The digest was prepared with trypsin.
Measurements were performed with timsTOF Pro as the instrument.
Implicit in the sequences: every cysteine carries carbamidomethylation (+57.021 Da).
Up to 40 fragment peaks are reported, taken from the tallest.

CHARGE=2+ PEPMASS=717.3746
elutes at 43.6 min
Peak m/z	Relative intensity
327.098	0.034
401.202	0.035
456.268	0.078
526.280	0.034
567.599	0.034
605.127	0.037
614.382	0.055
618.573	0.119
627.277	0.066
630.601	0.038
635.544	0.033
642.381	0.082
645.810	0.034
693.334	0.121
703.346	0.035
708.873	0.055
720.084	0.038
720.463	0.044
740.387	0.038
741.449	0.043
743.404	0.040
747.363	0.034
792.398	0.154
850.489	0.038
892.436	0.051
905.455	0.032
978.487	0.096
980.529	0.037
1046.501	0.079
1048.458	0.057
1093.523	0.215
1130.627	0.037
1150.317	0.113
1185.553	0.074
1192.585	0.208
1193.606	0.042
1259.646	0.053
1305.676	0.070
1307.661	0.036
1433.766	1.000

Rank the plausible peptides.
KLVDSVVNFQER (90%)

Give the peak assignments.
401.202 = int(VDSV) | 526.280 = b5-17 | 614.382 = a6 | 642.381 = b6 | 693.334 = y5 | 708.873 = parent-17^2 | 741.449 = b7 | 792.398 = y6 | 978.487 = y8 | 1093.523 = y9 | 1130.627 = b10 | 1192.585 = y10 | 1259.646 = b11 | 1305.676 = y11 | 1433.766 = parent

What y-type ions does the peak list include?
y5, y6, y8, y9, y10 and y11.

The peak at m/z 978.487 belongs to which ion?
Ion y8 is the peak at m/z 978.487: the last 8 residues (SVVNFQER), charge 1+.